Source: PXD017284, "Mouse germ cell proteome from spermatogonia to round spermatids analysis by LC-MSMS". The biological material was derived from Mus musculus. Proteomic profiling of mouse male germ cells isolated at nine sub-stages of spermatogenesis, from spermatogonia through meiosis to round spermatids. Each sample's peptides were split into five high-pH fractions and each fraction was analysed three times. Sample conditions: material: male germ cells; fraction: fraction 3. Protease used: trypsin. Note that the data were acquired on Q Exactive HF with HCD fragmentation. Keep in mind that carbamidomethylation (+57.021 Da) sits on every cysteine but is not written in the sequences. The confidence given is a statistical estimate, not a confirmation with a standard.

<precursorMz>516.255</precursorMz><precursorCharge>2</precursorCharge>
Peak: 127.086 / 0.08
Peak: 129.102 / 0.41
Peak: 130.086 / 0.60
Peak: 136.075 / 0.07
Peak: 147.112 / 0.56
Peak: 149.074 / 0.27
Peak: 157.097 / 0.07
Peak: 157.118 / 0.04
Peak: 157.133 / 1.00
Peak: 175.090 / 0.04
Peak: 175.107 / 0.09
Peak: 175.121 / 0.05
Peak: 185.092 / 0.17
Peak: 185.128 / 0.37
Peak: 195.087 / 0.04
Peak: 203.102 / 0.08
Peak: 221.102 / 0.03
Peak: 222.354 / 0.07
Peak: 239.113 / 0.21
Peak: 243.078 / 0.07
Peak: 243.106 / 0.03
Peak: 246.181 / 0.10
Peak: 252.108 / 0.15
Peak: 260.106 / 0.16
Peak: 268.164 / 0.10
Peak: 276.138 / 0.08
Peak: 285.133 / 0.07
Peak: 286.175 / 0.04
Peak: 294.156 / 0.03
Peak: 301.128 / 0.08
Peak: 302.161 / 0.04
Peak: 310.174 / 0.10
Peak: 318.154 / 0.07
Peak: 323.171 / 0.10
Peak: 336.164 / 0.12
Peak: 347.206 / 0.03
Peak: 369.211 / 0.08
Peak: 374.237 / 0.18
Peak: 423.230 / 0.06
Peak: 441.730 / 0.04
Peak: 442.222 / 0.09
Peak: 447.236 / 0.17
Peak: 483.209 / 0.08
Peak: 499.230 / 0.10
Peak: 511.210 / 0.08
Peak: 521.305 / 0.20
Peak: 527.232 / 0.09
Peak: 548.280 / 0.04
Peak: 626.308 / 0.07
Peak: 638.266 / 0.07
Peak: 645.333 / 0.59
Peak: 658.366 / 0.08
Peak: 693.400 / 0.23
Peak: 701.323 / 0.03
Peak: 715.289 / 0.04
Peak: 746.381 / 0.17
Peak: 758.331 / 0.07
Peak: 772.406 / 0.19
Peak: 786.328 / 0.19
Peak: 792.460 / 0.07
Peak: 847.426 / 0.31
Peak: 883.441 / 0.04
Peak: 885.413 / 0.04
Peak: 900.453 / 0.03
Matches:
1. MQNHFGAVK: very high
PTMs: none | Formula: C45H70N14O12S | Calculated monoisotopic mass: 1030.5018 Da | Share of listed intensity explained: 36% | Cleavages seen: 8 of 8
Ion assignments: y1-NH3 at 130.086; y1 at 147.112; y1-H2O at 129.102; y5 at 521.305; y7 at 772.406; b7 at 786.328; y4 at 374.237; b2 at 260.106; y2 at 246.181; int(QNHF) at 527.232; y8-NH3²⁺ at 442.222; y6 at 658.366; a4 at 483.209; b4 at 511.210; b2-NH3 at 243.078; a7 at 758.331; b6 at 715.289; y8-NH3 at 883.441; b8 at 885.413; y8 at 900.453